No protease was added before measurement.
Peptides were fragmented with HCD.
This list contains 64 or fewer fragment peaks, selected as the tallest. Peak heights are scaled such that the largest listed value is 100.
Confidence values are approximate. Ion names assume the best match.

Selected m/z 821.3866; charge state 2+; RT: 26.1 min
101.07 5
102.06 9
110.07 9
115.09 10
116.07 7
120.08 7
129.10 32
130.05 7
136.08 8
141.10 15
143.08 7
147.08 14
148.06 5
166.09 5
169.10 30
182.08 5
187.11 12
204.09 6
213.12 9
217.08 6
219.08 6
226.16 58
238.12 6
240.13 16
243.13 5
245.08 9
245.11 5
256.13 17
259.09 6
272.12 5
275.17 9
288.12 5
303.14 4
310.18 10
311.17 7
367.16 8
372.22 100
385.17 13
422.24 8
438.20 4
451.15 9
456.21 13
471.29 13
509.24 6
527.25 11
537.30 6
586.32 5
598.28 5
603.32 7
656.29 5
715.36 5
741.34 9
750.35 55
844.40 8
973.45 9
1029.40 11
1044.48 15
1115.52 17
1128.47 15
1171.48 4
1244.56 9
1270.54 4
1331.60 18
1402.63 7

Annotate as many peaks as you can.
147.08 y1 +Q, 275.17 y2 +K, 372.22 y3 +P, 471.29 y4 +V, 586.32 y5 +D, 715.36 y6 +E, 844.40 y7 +E, 973.45 y8 +E, 1044.48 y9 +A, 1115.52 y10 +A, 1244.56 y11 +E, 1331.60 y12 +S, 1402.63 y13 +A, 750.35 y14 2+ +P, 143.08 b2 +AA, 240.13 b3 +P, 311.17 b4 +A, 527.25 b6 +SE, 598.28 b7 +A, 1171.48 b12, 1270.54 b13 +V, 130.05 y1-NH3, 741.34 y14-H2O 2+, 509.24 b6-H2O, 115.09 a2, 141.10 internal AP-CO, 169.10 internal AP, 217.08 internal SE, 226.16 internal PK, 238.12 internal PAS-H2O, 245.08 internal ED, 256.13 internal PAS, 259.09 internal EE, 272.12 internal EAA, 288.12 internal ASE, 385.17 internal PASE, 456.21 internal PASEA, 101.07 immonium Q, 102.06 immonium E

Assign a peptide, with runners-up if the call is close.
1) AAPASEAAEEEDVPKQ (0.99)

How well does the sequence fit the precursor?
Theoretical m/z = 821.3838, thus error = +3.5 ppm.

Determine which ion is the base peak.
The m/z 372.22 peak is y3, meaning the last 3 residues (PKQ), charge 1+.